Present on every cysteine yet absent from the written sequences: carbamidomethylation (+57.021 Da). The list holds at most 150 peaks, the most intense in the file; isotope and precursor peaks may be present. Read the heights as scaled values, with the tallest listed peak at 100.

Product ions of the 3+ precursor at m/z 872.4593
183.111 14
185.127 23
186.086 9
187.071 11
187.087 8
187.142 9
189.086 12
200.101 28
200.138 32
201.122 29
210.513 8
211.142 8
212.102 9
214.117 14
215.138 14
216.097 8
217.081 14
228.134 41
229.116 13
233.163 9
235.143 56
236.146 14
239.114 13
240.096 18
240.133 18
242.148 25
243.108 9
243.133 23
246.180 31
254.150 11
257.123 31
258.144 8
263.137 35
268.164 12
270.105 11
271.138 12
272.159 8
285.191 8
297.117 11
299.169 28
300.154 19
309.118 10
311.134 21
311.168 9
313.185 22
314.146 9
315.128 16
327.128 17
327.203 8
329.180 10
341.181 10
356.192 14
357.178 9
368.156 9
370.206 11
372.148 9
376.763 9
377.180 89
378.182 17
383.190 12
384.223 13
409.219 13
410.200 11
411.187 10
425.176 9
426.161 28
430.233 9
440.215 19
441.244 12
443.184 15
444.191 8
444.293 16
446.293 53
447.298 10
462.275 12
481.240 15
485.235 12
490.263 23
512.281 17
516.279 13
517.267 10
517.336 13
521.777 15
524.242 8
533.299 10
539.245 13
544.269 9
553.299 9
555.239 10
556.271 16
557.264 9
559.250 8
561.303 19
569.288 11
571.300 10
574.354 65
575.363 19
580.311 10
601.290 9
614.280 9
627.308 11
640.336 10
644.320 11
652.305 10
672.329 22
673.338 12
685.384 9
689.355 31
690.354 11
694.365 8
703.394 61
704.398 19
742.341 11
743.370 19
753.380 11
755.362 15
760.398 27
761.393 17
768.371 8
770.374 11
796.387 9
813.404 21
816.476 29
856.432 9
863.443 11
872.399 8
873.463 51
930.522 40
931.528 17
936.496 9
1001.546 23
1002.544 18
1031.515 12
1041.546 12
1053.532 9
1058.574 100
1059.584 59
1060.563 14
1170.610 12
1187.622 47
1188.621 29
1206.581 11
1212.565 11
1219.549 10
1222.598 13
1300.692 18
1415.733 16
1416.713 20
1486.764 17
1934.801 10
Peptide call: YVNLAGAALQQADLEGANLEGASLVK
Chance of being right: 0.99
Modified residues: none
Molecular formula: C114H187N31O39
Monoisotopic mass: 2614.3602 Da
Precursor error: -1.6 ppm
Matched intensity: 63%
Bonds covered: 19 of 25
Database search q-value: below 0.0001
From protein: Pentapeptide repeat protein (NITMOv2_3836, A0A0K2GGY8)
Peak assignments: y2 at 246.180 | y4 at 446.293 | y5 at 517.336 | y6 at 574.354 | y7 at 703.394 | y8 at 816.476 | y9 at 930.522 | y11 at 1058.574 | y12 at 1187.622 | y13 at 1300.692 | y14 at 1415.733 | y15 at 1486.764 | b2 at 263.137 | b3 at 377.180 | b4 at 490.263 | b5 at 561.303 | b7 at 689.355 | b8 at 760.398 | b10 at 1001.546 | y4-NH3 2+ at 215.138 | y7-H2O at 685.384 | y11-NH3 at 1041.546 | y12-NH3 at 1170.610 | y17-NH3 2+ at 863.443 | b5-NH3 at 544.269 | b6-NH3 at 601.290 | b7-NH3 at 672.329 | b8-NH3 at 743.370 | a2 at 235.143 | internal SL-H2O at 183.111 | internal LA at 185.127 | internal AN at 186.086 | internal AD at 187.071 | internal QA at 200.101 | internal NL-CO at 200.138 | internal SL at 201.122 | internal VN at 214.117 | internal GAS at 216.097 | internal NL at 228.134 | internal DL at 229.116 | internal LQ at 242.148 | internal GAN at 243.108 | internal LE at 243.133 | internal ASL-H2O at 254.150 | internal QQ at 257.123 | internal AGAA at 271.138 | internal ASL at 272.159 | internal NLA at 299.169 | internal ADL at 300.154 | internal ALQ at 313.185 | internal QAD at 315.128 | internal VNL at 327.203 | internal GASL at 329.180 | internal NLAG at 356.192 | internal LQQ at 370.206 | internal EGAN at 372.148 | internal AALQ at 384.223 | internal ALQQ at 441.244 | internal QQAD at 443.184 | a2 M+1 at 236.146 | b3 M+1 at 378.182 | internal QQAD M+1 at 444.191 | y4 M+1 at 447.298 | y6 M+1 at 575.363 | b7-NH3 M+1 at 673.338 | b7 M+1 at 690.354 | y7 M+1 at 704.398 | y9 M+1 at 931.528 | b10 M+1 at 1002.544 | y11 M+1 at 1059.584 | y12 M+1 at 1188.621

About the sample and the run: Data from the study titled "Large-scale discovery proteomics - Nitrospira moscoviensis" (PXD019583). Sample from Nitrospira moscoviensis. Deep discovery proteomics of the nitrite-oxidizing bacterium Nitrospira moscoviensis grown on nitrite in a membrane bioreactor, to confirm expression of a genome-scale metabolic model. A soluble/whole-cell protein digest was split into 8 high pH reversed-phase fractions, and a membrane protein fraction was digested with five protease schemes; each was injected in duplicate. Sample details: run type: fraction series; strain: M-1; genome: NZ_CP011801.1; material: cells; medium: NOB mineral salts medium with nitrite; setting: membrane bioreactor, steady state; extract: soluble protein fraction, high pH reversed-phase fractionated; fraction: high pH fraction 6. Peptides were generated by digestion with trypsin. The measurements were made on Q Exactive.